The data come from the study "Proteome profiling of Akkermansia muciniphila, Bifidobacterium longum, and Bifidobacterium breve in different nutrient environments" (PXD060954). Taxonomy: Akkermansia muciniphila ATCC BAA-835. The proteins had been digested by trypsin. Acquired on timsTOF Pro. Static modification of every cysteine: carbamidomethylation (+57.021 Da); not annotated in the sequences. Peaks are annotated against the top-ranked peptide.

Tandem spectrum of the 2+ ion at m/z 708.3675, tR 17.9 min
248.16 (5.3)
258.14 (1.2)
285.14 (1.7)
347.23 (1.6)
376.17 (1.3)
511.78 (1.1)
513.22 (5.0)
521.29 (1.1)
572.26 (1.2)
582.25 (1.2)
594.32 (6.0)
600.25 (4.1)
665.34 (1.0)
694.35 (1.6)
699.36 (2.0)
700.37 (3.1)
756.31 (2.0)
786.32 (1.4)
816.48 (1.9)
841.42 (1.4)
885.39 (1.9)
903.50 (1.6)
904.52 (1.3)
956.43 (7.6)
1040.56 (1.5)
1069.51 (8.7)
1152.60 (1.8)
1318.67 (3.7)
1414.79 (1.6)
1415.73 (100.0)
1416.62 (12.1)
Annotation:
y2: 248.16
y3: 347.23
y8: 816.48
y9: 903.50
y10: 1040.56
y11^2: 594.32
y12: 1318.67
b3: 376.17
b4: 513.22
b5: 600.25
b7: 786.32
b8: 885.39
b9: 956.43
b10: 1069.51
y10-18^2: 511.78
b5-18: 582.25
a5: 572.26
parent-18^2: 699.36
parent: 1415.73
ID: PMFHSADVALVTK [almost certain, 99%]
PTMs: none
Formula: C64H102N16O18S
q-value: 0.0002
Source protein: Hydrogenase accessory protein HypB (Amuc_1398, B2UKU9)
Residues: 169-181
Species: Akkermansia muciniphila
Neutral mass: 1414.720 Da
Stretches of unproven order: A6-D7, T12-K13